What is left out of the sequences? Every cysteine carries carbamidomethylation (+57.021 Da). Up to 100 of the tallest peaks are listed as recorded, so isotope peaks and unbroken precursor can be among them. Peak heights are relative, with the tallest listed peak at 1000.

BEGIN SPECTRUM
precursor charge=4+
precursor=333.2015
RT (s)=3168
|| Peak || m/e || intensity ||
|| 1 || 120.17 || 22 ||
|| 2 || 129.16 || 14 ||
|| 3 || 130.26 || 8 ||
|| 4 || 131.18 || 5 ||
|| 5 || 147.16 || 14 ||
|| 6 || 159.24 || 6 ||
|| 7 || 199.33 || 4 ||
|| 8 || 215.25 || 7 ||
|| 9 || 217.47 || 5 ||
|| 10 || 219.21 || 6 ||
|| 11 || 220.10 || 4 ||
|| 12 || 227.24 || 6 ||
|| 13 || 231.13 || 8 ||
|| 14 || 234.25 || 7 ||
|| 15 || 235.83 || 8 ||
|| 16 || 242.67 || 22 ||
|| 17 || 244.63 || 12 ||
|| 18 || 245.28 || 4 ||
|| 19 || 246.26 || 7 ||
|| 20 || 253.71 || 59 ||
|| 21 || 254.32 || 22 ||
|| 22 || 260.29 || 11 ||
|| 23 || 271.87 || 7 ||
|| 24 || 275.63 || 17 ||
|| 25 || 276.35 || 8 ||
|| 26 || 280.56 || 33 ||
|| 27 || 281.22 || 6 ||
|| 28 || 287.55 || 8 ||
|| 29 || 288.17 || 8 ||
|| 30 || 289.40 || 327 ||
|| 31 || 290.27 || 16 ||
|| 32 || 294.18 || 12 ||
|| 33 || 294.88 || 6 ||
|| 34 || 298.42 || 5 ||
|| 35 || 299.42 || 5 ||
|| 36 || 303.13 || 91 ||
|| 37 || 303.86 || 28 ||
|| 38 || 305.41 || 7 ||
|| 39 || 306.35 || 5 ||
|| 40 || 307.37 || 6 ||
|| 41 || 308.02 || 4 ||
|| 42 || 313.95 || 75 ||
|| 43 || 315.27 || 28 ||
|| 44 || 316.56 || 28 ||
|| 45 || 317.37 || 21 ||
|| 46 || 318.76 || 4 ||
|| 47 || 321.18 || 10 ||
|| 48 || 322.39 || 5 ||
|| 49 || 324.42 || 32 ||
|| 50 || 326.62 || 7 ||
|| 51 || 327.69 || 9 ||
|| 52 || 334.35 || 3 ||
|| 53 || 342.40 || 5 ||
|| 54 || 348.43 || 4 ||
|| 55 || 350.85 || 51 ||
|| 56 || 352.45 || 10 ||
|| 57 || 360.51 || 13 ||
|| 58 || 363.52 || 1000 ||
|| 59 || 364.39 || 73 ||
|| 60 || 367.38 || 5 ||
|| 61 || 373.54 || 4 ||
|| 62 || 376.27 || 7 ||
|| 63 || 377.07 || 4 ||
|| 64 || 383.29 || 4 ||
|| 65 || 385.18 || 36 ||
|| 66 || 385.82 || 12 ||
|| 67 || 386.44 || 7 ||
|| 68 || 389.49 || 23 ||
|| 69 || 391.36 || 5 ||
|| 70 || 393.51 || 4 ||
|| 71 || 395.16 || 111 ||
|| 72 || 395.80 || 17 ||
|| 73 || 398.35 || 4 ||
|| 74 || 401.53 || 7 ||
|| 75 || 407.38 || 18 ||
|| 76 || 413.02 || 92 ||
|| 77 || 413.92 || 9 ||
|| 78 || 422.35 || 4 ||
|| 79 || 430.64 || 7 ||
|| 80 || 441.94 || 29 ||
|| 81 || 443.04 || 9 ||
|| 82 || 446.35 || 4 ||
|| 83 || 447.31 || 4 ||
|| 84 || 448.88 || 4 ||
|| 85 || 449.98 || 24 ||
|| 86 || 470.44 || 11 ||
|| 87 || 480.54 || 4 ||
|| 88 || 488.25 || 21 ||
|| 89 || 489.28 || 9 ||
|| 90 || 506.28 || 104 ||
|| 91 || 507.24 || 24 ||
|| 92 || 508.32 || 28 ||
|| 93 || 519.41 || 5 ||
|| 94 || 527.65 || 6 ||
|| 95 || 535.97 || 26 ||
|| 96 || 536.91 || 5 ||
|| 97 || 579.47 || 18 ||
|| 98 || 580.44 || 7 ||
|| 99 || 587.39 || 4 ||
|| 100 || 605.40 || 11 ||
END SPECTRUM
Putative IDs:
#1 FKDDVVRPILK - 0.98
Calculated monoisotopic mass: 1328.7816 Da; Precursor error: -3.5 ppm; Share of listed intensity explained: 52%; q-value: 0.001; Order not shown by the fragments: K2-D4, V6-I9, L10-K11
Fragment matches: y6++ at 363.52; y10+++ at 395.16; b4+ at 506.28; y7++ at 413.02; b5++ at 303.13; b4++ at 253.71; b9++ at 535.97; b4+ iso1 at 507.24; b4-H2O+ at 488.25; b4-H2O+ iso1 at 489.28

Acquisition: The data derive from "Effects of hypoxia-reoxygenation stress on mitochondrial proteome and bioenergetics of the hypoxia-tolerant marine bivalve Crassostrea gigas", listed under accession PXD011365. This one is from Magallana gigas. The peptides result from digestion with trypsin. The experiment used CID for fragmentation. Fragment tolerance: 0.5 m/z.